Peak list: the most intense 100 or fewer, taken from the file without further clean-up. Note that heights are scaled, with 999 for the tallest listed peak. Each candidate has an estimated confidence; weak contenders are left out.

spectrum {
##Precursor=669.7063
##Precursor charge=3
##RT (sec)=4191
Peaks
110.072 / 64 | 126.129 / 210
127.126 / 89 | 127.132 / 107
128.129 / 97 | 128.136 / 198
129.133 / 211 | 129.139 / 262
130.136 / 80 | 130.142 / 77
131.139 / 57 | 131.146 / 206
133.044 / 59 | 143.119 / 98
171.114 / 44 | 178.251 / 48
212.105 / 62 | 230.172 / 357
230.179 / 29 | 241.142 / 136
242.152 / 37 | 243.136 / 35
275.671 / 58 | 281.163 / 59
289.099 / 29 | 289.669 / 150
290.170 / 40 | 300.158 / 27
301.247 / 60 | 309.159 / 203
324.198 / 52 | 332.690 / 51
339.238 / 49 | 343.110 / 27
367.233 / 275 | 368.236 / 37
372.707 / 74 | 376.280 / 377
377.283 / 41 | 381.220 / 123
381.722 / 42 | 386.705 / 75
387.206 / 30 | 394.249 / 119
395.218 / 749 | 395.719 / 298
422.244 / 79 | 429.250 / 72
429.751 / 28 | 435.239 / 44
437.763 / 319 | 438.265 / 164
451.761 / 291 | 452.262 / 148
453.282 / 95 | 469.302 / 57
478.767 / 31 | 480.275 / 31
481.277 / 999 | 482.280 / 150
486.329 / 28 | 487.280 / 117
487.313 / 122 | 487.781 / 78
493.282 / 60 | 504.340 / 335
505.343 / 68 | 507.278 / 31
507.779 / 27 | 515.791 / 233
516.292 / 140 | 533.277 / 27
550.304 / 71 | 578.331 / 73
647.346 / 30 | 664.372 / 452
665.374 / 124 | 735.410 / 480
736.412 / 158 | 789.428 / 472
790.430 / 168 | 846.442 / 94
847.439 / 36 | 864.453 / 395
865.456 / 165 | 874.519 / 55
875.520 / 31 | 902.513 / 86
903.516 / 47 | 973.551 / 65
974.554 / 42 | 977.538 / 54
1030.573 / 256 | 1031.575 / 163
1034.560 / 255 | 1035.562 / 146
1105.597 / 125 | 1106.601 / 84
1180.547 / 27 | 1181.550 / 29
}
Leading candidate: [TMT6plex]-HNPPNIAGIEAC[Carbamidomethyl]QK[TMT6plex]
Probability: 0.99
Modified residues: a TMT 6/10/11-plex tag on the N-terminus, carbamidomethylation on C12 and a TMT 6/10/11-plex tag on K14 | Monoisotopic mass: 2006.0773 Da | Bonds covered: 12 of 13 | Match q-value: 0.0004 | Source protein: Acetate kinase (ackA, B8FRT2) | Species: Desulfitobacterium hafniense | Precursor neutral mass: 2006.097 Da | Order not shown by the fragments: P4-N5
Fragment ions: 376.280 y1; 504.340 y2; 664.372 y3; 332.690 y3++; 735.410 y4; 864.453 y5; 977.538 y6; 1034.560 y7; 1105.597 y8; 367.233 b1; 481.277 b2; 241.142 b2++; 578.331 b3; 289.669 b3++; 789.428 b5; 395.218 b5++; 902.513 b6; 451.761 b6++; 973.551 b7; 487.280 b7++; 1030.573 b8; 515.791 b8++; 486.329 y2-H2O; 487.313 y2-NH3; 647.346 y3-NH3; 846.442 y5-H2O; 386.705 b5-NH3++; 478.767 b7-NH3++; 507.278 b8-NH3++; 339.238 a1; 453.282 a2; 874.519 a6; 143.119 internal GI-CO; 171.114 internal GI; 212.105 internal NP; 242.152 internal IAG; 243.136 internal IE; 289.099 internal C[Carbamidomethyl]Q; 300.158 internal GIE; 309.159 internal NPP; 422.244 internal PPNI; 493.282 internal PPNIA; 550.304 internal PPNIAG; 110.072 imm(H); 133.044 imm(C(cam)); 230.172 intact tag; 126.129 reporter; 127.126 reporter; 127.132 reporter; 128.129 reporter; 128.136 reporter; 129.133 reporter; 129.139 reporter; 130.136 reporter; 130.142 reporter; 131.139 reporter; 131.146 reporter; 290.170 b3++ isotope; 368.236 b1 isotope; 377.283 y1 isotope; 387.206 b5-NH3++ isotope; 395.719 b5++ isotope; 452.262 b6++ isotope; 482.280 b2 isotope; 487.781 b7++ isotope; 505.343 y2 isotope; 507.779 b8-NH3++ isotope; 516.292 b8++ isotope; 665.374 y3 isotope; 736.412 y4 isotope; 790.430 b5 isotope; 847.439 y5-H2O isotope; 865.456 y5 isotope; 875.520 a6 isotope; 903.516 b6 isotope; 974.554 b7 isotope; 1031.575 b8 isotope; 1035.562 y7 isotope; 1106.601 y8 isotope

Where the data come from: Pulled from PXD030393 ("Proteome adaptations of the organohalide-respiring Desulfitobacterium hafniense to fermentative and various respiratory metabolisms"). The sample analysed here came from Desulfitobacterium hafniense DCB-2. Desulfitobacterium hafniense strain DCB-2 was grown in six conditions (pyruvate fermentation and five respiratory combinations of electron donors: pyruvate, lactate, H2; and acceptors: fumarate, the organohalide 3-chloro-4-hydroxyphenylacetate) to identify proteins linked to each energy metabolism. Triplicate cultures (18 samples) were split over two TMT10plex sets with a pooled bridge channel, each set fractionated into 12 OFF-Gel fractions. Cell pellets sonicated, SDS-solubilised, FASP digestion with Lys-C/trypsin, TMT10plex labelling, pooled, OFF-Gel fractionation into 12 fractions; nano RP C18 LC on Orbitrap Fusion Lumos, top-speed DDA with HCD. Sample conditions: strain: DCB-2; material: cells; extract: OFF-Gel peptide fraction; fraction: 09. The digesting enzyme was trypsin. For these measurements the instrument was Orbitrap Fusion Lumos and fragmentation was done by HCD.